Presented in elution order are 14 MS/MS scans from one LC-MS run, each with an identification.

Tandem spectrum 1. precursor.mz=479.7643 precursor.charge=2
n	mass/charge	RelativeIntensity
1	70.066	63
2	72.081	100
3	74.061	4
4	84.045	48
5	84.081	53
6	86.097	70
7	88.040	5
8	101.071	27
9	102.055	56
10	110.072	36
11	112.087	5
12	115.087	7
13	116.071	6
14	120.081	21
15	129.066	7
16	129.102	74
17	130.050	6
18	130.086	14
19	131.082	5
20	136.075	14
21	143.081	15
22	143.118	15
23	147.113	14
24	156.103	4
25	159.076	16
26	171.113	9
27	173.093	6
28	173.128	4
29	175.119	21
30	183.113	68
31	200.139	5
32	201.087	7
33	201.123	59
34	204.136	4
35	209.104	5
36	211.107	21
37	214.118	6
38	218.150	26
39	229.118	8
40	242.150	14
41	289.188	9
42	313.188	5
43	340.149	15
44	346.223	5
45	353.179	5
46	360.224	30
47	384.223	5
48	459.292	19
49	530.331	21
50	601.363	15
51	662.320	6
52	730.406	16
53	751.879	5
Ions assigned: 72.08: Imm-V; 84.05: Imm-E-H2O; 84.08: Imm-K-NH3; 102.06: a1; 129.10: y1-H2O; 130.09: y1-NH3; 147.11: y1; 200.14: y2-H2O; 201.12: a2; 211.11: b2-H2O; 214.12: int. AAA; 218.15: y2; 229.12: b2; 242.15: int. AAV; 289.19: y3; 313.19: int. AAVA; 340.15: b3-H2O; 360.22: y4; 459.29: y5; 530.33: y6; 601.36: y7; 730.41: y8
Putative peptide: EVEAAVAAAK
Probability correct: 0.99
Cleavages seen: 8 of 9 | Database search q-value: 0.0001 | Organism: Phaeocystis antarctica | Observed mass: 957.514 Da

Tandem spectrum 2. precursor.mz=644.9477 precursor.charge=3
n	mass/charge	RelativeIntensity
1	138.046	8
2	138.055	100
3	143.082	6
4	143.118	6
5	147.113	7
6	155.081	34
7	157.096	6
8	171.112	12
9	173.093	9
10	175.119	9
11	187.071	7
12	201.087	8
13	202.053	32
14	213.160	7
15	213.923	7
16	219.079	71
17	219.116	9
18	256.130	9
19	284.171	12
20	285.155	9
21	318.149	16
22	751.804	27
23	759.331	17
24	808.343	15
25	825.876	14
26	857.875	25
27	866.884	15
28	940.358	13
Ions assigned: 147.11: y1; 155.08: b2-CH4SO; 219.08: b2; 284.17: y2; 318.15: b3; 751.80: y12++; 808.34: y13++; 825.88: y14-CH4SO++; 857.88: y14++; 940.36: y7
Putative peptide: AM[Oxidation]VITDAM[Oxidation]KDEDC[Carbamidomethyl]HHK
Probability correct: 0.90
Cleavages seen: 6 of 15 | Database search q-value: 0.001 | Organism: Phaeocystis antarctica | Observed mass: 1931.821 Da

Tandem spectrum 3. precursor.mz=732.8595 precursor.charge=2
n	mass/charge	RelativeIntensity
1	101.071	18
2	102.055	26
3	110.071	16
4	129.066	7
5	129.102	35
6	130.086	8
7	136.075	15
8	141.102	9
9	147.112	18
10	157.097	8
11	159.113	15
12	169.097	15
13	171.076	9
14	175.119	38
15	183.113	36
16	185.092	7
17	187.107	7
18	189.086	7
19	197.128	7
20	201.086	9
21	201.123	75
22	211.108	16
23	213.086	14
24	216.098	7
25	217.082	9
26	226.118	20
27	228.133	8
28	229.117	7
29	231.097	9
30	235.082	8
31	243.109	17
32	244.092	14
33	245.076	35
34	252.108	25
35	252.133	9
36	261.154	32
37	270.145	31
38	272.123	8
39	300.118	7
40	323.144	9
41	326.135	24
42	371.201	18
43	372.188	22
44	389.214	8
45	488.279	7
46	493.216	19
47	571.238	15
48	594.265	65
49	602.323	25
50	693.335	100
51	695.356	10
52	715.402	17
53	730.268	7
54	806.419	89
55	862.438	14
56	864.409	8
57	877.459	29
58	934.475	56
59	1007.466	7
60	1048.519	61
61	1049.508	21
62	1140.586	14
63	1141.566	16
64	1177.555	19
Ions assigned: 101.07: int. GA-CO; 102.06: Imm-E; 129.07: int. GA; 159.11: a2; 169.10: b2-H2O; 171.08: int. ST-H2O; 175.12: y1; 183.11: int. VT-H2O; 187.11: b2; 189.09: int. ST; 201.12: int. VT; 213.09: int. TE-H2O; 216.10: int. EN-CO; 231.10: int. TE; 243.11: int. NGA; 244.09: int. EN; 270.15: b3-H2O; 493.22: y4; 571.24: b6-NH3; 594.27: y5; 693.34: y6; 806.42: y7; 877.46: y8; 934.48: y9; 1048.52: y10; 1177.56: y11
Putative peptide: VSTENGAIVTSC[Carbamidomethyl]AR
Probability correct: 0.99
Cleavages seen: 10 of 13 | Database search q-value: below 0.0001 | Organism: Phaeocystis antarctica | Observed mass: 1463.704 Da
Likely also present: EVDEQM[Oxidation]LNVQNK [z=2] - 147.11: y1; 229.12: b2; 261.15: y2; 389.21: y3; 488.28: y4; 602.32: y5; 862.44: y7

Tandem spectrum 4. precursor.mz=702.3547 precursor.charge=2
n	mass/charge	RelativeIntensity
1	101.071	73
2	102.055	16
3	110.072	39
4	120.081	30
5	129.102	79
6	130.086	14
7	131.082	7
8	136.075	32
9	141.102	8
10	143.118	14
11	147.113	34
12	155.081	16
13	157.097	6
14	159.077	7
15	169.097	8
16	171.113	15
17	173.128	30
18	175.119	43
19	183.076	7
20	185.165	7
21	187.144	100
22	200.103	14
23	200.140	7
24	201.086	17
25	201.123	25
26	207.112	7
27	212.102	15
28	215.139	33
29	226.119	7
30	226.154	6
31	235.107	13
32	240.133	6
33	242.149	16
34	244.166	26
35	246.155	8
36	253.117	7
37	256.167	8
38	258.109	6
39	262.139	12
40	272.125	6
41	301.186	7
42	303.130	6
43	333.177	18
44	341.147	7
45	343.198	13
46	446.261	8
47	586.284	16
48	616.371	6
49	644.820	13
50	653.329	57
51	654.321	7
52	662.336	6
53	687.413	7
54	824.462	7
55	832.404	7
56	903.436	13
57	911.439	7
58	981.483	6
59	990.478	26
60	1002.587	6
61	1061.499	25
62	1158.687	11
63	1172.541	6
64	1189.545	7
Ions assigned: 101.07: Imm-Q; 102.06: Imm-E; 129.10: y1-H2O; 130.09: y1-NH3; 147.11: y1; 187.14: a2; 215.14: b2; 262.14: y2; 333.18: y3; 343.20: b3; 446.26: y4; 586.28: y11-H2O++; 832.40: y7; 903.44: y8; 990.48: y9; 1172.54: y11-NH3
Putative peptide: TLQASAEEQIADK
Probability correct: 0.99
Cleavages seen: 9 of 12 | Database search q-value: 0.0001 | Organism: Phaeocystis antarctica | Observed mass: 1402.695 Da

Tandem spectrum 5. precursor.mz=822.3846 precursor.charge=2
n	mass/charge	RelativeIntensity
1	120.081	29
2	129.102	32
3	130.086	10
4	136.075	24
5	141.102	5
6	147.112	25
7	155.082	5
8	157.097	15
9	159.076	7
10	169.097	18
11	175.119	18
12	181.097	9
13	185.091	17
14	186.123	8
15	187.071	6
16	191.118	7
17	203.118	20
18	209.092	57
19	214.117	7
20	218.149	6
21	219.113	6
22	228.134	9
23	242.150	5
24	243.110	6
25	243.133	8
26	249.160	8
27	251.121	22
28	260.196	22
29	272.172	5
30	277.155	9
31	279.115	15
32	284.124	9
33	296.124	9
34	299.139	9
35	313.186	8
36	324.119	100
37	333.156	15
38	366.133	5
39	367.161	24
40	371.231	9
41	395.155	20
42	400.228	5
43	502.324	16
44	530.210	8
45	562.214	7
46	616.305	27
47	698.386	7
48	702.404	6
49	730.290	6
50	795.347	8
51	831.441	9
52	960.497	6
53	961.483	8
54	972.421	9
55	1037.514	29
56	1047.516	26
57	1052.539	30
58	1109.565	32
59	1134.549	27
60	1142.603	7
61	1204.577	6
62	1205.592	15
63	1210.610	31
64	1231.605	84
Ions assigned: 129.10: y1-H2O; 130.09: y1-NH3; 141.10: int. AP-CO; 147.11: y1; 157.10: int. PS-CO; 159.08: int. DA-CO; 169.10: int. AP; 185.09: int. PS; 187.07: int. DA; 209.09: b2-H2O; 243.13: int. EL; 260.20: y2; 284.12: int. PDA; 324.12: b3-H2O; 371.23: y3-H2O; 395.16: b4-H2O; 502.32: y4; 530.21: int. PSSEE; 616.31: y11++; 702.40: y6; 831.44: y7; 960.50: y8; 1047.52: y9; 1134.55: y10; 1231.61: y11
Putative peptide: EPDAPSSEEAELELK
Probability correct: 0.99
Cleavages seen: 9 of 14 | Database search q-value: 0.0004 | Organism: Phaeocystis antarctica | Observed mass: 1642.755 Da

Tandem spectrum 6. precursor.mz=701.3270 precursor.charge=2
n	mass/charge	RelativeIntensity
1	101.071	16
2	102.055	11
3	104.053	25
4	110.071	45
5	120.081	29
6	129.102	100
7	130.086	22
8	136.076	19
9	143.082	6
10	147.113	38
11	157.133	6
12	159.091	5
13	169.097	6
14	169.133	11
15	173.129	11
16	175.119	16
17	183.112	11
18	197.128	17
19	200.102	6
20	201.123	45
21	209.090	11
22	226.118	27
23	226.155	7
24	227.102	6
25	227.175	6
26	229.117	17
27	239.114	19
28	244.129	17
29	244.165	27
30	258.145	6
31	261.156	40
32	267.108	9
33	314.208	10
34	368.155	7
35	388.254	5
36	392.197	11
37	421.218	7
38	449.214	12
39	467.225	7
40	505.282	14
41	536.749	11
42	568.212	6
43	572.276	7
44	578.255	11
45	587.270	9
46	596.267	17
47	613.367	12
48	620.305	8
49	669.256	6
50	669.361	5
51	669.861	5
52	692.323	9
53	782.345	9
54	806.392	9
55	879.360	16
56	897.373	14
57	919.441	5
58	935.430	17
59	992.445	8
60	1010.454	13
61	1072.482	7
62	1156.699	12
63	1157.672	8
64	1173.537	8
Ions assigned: 102.06: a1; 104.05: Imm-M; 110.07: Imm-H; 129.10: y1-H2O; 130.09: y1-NH3; 147.11: y1; 159.09: Imm-W; 201.12: a2; 229.12: b2; 239.11: int. TH; 244.13: y2-NH3; 261.16: y2; 267.11: int. HE; 368.16: int. THE; 392.20: y3; 449.21: b4-H2O; 467.23: b4; 505.28: y4; 536.75: y8++; 568.21: int. HEWD; 578.26: b5-H2O; 587.27: y9++; 596.27: b5; 620.31: y5; 692.32: prec-H2O++; 782.35: b6; 806.39: y6; 879.36: b7-H2O; 897.37: b7; 935.43: y7; 992.45: b8-H2O; 1010.45: b8; 1072.48: y8; 1173.54: y9
Putative peptide: EVTHEWDLMNK
Probability correct: 0.99
Cleavages seen: 9 of 10 | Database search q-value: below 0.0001 | Observed mass: 1400.639 Da

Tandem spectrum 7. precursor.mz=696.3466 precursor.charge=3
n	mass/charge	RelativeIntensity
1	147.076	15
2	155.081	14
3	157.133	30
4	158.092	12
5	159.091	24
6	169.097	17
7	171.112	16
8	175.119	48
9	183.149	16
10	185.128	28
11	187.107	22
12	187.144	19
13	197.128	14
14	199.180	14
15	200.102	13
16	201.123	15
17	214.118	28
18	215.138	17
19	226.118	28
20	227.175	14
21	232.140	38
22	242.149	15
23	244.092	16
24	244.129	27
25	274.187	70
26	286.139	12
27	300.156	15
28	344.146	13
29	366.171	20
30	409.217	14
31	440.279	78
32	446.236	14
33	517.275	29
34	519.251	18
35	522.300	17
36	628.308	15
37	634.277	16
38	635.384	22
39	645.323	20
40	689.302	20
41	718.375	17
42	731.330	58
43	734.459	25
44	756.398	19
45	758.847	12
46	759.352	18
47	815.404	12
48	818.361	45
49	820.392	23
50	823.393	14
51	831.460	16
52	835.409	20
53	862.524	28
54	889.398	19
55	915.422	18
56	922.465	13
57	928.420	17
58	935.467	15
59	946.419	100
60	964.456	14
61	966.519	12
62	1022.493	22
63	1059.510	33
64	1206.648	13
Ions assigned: 158.09: y1-NH3; 175.12: y1; 214.12: b3; 226.12: int. AAT-H2O; 242.15: int. LGA; 244.13: int. AAT; 366.17: y6++; 519.25: y4; 634.28: y5; 731.33: y6; 818.36: y7; 889.40: y8; 946.42: y9; 964.46: y20-NH3++; 1059.51: y10
Putative peptide: AAAATGAMAAQLLGASPDETNR
Probability correct: 0.90
Cleavages seen: 9 of 21 | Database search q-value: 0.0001 | Organism: Phaeocystis antarctica | Observed mass: 2086.018 Da

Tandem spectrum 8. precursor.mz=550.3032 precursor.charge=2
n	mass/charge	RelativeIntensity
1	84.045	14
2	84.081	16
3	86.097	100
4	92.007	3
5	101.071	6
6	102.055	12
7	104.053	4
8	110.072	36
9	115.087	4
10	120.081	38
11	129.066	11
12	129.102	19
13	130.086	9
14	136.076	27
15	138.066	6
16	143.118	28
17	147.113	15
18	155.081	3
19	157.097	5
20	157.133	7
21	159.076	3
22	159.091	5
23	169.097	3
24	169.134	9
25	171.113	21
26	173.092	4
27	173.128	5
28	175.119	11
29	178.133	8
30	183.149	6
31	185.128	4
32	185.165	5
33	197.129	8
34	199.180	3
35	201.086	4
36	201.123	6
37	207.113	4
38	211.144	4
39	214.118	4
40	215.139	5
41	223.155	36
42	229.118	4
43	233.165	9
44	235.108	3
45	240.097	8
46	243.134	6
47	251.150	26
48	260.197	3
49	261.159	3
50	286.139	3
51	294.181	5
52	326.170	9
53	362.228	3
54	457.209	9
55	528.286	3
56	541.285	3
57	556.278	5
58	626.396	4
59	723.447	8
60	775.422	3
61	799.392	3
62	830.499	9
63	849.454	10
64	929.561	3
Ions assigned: 84.05: Imm-E-H2O; 84.08: Imm-K-NH3; 86.10: Imm-L/I; 102.06: Imm-E; 104.05: Imm-M; 110.07: Imm-H; 120.08: Imm-F; 129.10: y1-H2O; 130.09: y1-NH3; 147.11: y1; 169.13: int. PV-CO; 183.15: int. LP-CO; 197.13: int. PV; 201.12: int. VE-CO; 211.14: int. LP; 223.16: a2; 229.12: int. VE; 251.15: b2; 294.18: y2; 326.17: int. PVE; 457.21: int. PVEM; 556.28: int. PVEMV; 849.45: y7
Putative peptide: HLPVEMVFK
Probability correct: 0.90
Cleavages seen: 3 of 8 | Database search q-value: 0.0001 | Organism: Phaeocystis antarctica | Observed mass: 1098.592 Da

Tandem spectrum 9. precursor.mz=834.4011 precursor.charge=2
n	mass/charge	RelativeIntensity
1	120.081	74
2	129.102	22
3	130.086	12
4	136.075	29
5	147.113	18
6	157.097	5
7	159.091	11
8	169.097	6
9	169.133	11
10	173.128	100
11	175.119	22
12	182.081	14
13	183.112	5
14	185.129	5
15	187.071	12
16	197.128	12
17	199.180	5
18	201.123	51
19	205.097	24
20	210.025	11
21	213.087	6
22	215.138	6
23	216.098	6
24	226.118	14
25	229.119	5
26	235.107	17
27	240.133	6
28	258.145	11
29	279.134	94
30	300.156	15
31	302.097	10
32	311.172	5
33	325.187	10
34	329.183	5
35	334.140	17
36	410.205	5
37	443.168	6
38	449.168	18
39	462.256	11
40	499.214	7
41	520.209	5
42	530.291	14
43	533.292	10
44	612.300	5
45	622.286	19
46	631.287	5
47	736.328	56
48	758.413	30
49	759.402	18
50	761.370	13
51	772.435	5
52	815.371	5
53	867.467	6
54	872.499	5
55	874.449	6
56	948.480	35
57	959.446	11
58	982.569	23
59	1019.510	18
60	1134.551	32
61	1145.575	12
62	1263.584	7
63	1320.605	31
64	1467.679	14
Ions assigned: 120.08: Imm-F; 129.10: y1-H2O; 130.09: y1-NH3; 147.11: y1; 173.13: a2; 183.11: b2-H2O; 185.13: int. AL; 187.07: int. GE; 201.12: b2; 205.10: int. FG; 229.12: int. VE; 258.15: y2-H2O; 300.16: int. DAL; 302.10: int. GED; 334.14: int. FGE; 449.17: int. FGED; 462.26: y4; 622.29: y5; 736.33: y6; 948.48: y8; 1019.51: y9; 1134.55: y10; 1263.58: y11; 1320.61: y12; 1467.68: y13
Putative peptide: SIFGEDALVNC[Carbamidomethyl]SVEK
Probability correct: 0.99
Cleavages seen: 10 of 14 | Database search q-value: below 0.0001 | Observed mass: 1666.788 Da

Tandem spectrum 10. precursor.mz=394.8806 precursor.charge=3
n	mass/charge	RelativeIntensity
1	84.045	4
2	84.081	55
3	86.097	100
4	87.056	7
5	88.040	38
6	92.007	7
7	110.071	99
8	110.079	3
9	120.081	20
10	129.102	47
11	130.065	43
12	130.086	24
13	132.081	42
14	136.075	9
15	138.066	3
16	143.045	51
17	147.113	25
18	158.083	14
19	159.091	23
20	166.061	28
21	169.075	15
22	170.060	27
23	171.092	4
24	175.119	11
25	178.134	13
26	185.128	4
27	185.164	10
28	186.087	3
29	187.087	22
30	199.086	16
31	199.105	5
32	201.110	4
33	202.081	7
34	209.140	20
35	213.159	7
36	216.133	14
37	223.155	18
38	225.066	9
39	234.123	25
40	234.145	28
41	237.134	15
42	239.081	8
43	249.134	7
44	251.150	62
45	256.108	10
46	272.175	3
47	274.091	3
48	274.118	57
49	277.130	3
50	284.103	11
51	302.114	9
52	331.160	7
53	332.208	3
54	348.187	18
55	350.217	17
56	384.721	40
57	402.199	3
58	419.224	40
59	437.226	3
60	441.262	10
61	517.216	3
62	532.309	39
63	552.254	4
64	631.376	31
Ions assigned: 84.08: Imm-K-NH3; 86.10: Imm-L/I; 87.06: Imm-N; 88.04: a1; 110.07: Imm-H; 129.10: y1-H2O; 130.09: y1-NH3; 147.11: y1; 159.09: Imm-W; 185.13: int. IA; 185.16: int. VI-CO; 186.09: int. AN; 201.11: y4-H2O++; 202.08: int. NS; 209.14: int. HV-CO; 213.16: int. VI; 216.13: y2-H2O; 223.16: int. LH-CO; 234.15: y2; 237.13: int. HV; 251.15: int. LH; 274.12: a2; 284.10: b2-H2O; 302.11: b2; 331.16: y3-NH3; 348.19: y3; 350.22: int. LHV; 384.72: y7++; 402.20: y4-NH3; 419.22: y4; 437.23: int. WLH; 441.26: y8++; 532.31: y5; 552.25: b4; 631.38: y6
Putative peptide: DWLHVIANSK
Probability correct: 0.99
Cleavages seen: 8 of 9 | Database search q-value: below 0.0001 | Organism: Phaeocystis antarctica | Observed mass: 1181.620 Da

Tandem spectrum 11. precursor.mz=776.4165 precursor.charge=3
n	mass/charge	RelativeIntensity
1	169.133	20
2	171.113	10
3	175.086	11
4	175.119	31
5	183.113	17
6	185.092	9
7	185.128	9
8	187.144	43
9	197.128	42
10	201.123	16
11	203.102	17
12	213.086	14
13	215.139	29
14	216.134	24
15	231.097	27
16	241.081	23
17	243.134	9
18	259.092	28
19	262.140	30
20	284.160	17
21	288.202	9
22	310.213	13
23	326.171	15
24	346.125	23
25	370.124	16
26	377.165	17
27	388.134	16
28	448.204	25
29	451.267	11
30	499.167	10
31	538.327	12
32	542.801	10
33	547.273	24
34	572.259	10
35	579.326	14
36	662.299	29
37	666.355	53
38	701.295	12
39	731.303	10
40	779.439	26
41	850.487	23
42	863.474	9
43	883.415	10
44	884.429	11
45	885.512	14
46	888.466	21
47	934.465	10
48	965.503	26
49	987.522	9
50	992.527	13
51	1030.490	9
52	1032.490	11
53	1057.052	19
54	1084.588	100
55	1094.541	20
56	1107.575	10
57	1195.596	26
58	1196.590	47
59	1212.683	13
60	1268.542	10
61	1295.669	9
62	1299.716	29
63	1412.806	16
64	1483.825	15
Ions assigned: 171.11: int. VA; 183.11: int. LS-H2O; 185.13: int. LA; 187.14: a2; 197.13: b2-H2O; 201.12: int. LS; 203.10: int. TE-CO; 213.09: int. TE-H2O; 215.14: b2; 216.13: int. SK; 231.10: int. TE; 241.08: int. EE-H2O; 243.13: int. EL; 259.09: int. EE; 262.14: y2; 310.21: int. PVL; 326.17: b3-H2O; 370.12: int. EEE-H2O; 377.17: y3; 388.13: int. EEE; 448.20: y4; 538.33: int. PVLID; 542.80: y10++; 547.27: y5; 662.30: y6; 731.30: b6; 888.47: y8; 992.53: y18++; 1057.05: y19++; 1084.59: y10; 1107.58: y20++; 1212.68: y11; 1299.72: y12; 1412.81: y13; 1483.83: y14
Putative peptide: LTEEEELALSKPVLIDVADDK
Probability correct: 0.99
Cleavages seen: 15 of 20 | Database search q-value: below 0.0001 | Organism: Phaeocystis antarctica | Observed mass: 2326.228 Da

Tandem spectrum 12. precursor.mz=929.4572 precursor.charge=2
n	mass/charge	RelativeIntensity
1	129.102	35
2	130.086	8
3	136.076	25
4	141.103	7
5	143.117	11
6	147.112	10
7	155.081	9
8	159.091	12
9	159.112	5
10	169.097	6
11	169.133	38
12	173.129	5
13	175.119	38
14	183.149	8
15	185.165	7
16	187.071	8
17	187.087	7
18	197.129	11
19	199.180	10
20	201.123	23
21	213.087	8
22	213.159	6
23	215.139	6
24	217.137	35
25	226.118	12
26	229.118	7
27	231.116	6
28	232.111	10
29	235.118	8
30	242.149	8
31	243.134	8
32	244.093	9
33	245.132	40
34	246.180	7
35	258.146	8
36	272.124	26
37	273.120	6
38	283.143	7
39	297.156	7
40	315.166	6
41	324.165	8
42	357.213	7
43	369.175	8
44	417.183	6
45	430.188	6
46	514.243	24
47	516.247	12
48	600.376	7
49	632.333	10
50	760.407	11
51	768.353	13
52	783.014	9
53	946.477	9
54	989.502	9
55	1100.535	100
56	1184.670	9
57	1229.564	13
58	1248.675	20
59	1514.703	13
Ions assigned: 129.10: y1-H2O; 130.09: y1-NH3; 147.11: y1; 159.09: Imm-W; 217.14: a2; 245.13: b2; 272.12: int. VGD; 516.25: b5; 632.33: y5; 760.41: y7; 1100.54: y10; 1229.56: y11; 1514.70: y14
Putative peptide: LMVGDLEPNEGAGELWK
Probability correct: 0.99
Cleavages seen: 8 of 16 | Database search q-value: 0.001 | Organism: Phaeocystis antarctica | Observed mass: 1856.900 Da

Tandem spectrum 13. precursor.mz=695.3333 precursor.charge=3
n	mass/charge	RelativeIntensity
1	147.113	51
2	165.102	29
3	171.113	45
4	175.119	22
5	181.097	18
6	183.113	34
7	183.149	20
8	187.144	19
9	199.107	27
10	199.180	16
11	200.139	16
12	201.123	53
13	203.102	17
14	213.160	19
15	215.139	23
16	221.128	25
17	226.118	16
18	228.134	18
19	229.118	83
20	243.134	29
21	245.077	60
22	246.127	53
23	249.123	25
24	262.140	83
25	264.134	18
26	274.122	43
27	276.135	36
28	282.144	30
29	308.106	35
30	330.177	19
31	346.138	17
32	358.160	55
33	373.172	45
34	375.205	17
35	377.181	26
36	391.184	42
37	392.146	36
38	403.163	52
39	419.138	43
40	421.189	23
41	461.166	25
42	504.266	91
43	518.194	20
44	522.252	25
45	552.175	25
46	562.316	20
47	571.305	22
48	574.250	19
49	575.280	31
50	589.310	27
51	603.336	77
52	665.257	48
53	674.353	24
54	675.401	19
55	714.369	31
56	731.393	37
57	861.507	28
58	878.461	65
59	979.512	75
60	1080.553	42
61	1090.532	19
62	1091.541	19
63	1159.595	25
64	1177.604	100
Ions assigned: 147.11: y1; 171.11: int. PT-CO; 181.10: int. PT-H2O; 199.11: int. PT; 200.14: int. QV-CO; 201.12: a2; 203.10: int. TT; 213.16: int. VL; 215.14: int. LE-CO; 221.13: int. TF-CO; 228.13: int. QV; 229.12: b2; 243.13: int. LE; 245.08: int. DE; 246.13: int. C[Carbamidomethyl]L-CO; 249.12: int. TF; 262.14: y2; 274.12: int. C[Carbamidomethyl]L; 276.14: int. FQ; 308.11: int. FC[Carbamidomethyl]; 358.16: b3; 373.17: y3-H2O; 375.21: int. FQV; 377.18: int. TFQ; 391.18: y3; 392.15: int. DEF; 403.16: int. C[Carbamidomethyl]LE; 421.19: int. FC[Carbamidomethyl]L; 504.27: y4; 552.18: int. DEFC[Carbamidomethyl]; 575.28: int. PTTFQ; 589.31: y10++; 603.34: y5; 665.26: b5; 674.35: int. PTTFQV; 714.37: y6-NH3; 731.39: y6; 878.46: y7; 979.51: y8; 1080.55: y9; 1159.60: y10-H2O; 1177.60: y10
Putative peptide: IDEFC[Carbamidomethyl]LEPTTFQVLEDK
Probability correct: 0.99
Cleavages seen: 13 of 16 | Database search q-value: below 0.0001 | Organism: Phaeocystis antarctica | Observed mass: 2082.978 Da

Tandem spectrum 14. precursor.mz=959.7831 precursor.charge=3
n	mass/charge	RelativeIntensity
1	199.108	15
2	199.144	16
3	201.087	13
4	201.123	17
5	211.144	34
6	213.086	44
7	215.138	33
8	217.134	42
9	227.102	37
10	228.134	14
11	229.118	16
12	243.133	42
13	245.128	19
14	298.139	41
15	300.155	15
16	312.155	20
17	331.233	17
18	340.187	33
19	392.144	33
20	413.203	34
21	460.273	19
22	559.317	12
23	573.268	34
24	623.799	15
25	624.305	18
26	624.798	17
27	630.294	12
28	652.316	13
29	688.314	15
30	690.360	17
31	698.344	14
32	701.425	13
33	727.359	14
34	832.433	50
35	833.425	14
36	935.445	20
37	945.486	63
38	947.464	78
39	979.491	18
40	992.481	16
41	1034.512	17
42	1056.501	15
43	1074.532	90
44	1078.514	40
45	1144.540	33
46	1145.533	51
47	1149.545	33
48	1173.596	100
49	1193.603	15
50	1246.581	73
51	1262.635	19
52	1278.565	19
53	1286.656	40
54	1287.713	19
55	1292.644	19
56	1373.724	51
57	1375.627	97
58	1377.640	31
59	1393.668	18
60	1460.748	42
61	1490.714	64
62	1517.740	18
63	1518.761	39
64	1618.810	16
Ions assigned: 298.14: int. PEA; 340.19: int. EPL; 392.14: b3; 559.32: y5; 688.31: y13++; 690.36: y6; 832.43: y8; 947.46: b8; 1078.51: y10; 1145.53: b10-H2O; 1149.55: y11; 1278.57: y12; 1375.63: y13
Putative peptide: FDEISNQLSEPLEPEAMDAAMAELAR
Probability correct: 0.90
Cleavages seen: 9 of 25 | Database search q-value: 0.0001 | Organism: Phaeocystis antarctica | Observed mass: 2876.327 Da
Likely also present: GLETGSSLVEEDQLELAK [z=2] - 300.16: b3; 331.23: y3; 460.27: y4; 945.49: y8; 1074.53: y9; 1173.60: y10; 1460.75: y13; 1618.81: y15

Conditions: Origin (species): Phaeocystis antarctica. Proteolytic enzyme: trypsin. Instrument for these spectra: Q Exactive.